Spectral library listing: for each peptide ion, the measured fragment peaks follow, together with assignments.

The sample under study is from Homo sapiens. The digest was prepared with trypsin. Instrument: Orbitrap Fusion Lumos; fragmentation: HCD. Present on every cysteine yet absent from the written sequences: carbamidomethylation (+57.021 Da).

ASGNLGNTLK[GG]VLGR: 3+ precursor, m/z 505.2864
1459.402 = 12
1071.626 = 53 (y9)
1058.425 = 13
1054.598 = 17 (y9-NH3)
1014.599 = 21 (y8)
1007.556 = 17
909.506 = 13
900.568 = 24 (y7)
876.755 = 11
808.449 = 30
799.520 = 21 (y6)
686.431 = 78 (y5)
644.772 = 37
639.380 = 19
635.767 = 20
633.383 = 13
626.761 = 17
590.235 = 16
571.245 = 12
527.795 = 16 (y9-NH3++)
452.253 = 12
445.303 = 14
444.293 = 88 (y4)
418.994 = 26
417.034 = 19
400.985 = 26
400.259 = 15 (y6++)
347.168 = 15
345.225 = 55 (y3)
343.717 = 14 (y5++)
341.219 = 28
302.988 = 11
301.060 = 29
299.061 = 18
281.053 = 15
259.102 = 12 (internal SGN)
256.326 = 10
237.133 = 14
232.140 = 100 (y2)
228.135 = 11
227.176 = 21
201.124 = 19
200.139 = 11
199.180 = 69
178.231 = 12
178.212 = 89
175.119 = 20 (y1)
173.128 = 22
172.071 = 18
167.054 = 17
159.090 = 11
159.076 = 29 (b2)
154.179 = 10
149.044 = 9
148.096 = 9
147.112 = 16
143.118 = 10
138.605 = 9
136.075 = 13
131.081 = 37 (a2)
130.086 = 12
129.102 = 27
Estimated probability: 99%

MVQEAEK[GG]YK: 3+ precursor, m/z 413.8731
882.435 = 6
881.443 = 13 (y6)
878.427 = 8
863.429 = 8 (y6-H2O)
824.421 = 7
752.398 = 22 (y5)
697.354 = 12
695.376 = 12
681.360 = 19 (y4)
663.350 = 13 (y4-H2O)
624.337 = 10
606.321 = 9
596.303 = 8
552.316 = 37 (y3)
517.243 = 5
497.243 = 5
496.246 = 12 (y7-H2O++)
495.295 = 17
488.220 = 10 (b4)
468.234 = 12
467.735 = 11
458.730 = 7
449.238 = 7
440.217 = 11
439.721 = 9
439.228 = 7
406.210 = 7 (internal K[GG]Y)
372.186 = 6 (internal EK[GG])
359.176 = 19 (b3)
354.178 = 6 (internal EK[GG]-H2O)
348.190 = 9
329.146 = 7 (internal QEA)
312.120 = 8
311.138 = 5 (internal QEA-H2O)
310.177 = 42 (y2)
303.667 = 8
292.167 = 7 (y2-H2O)
258.109 = 19 (internal QE)
241.082 = 13
240.097 = 9 (internal QE-H2O)
231.116 = 19 (b2)
230.113 = 7 (internal QE-CO)
228.134 = 13 (internal VQ)
213.086 = 5
212.103 = 7
211.107 = 7
205.099 = 5
203.121 = 100 (a2)
203.099 = 6
201.087 = 10 (internal EA)
195.075 = 6
178.213 = 18
173.092 = 5 (internal EA-CO)
160.079 = 10
158.100 = 43
147.112 = 30 (y1)
141.102 = 7
136.075 = 9 (imm. Y)
130.086 = 19 (y1-NH3)
130.049 = 5
129.102 = 37 (y1-H2O)
120.080 = 5
117.102 = 8
115.050 = 7
Estimated probability: 99%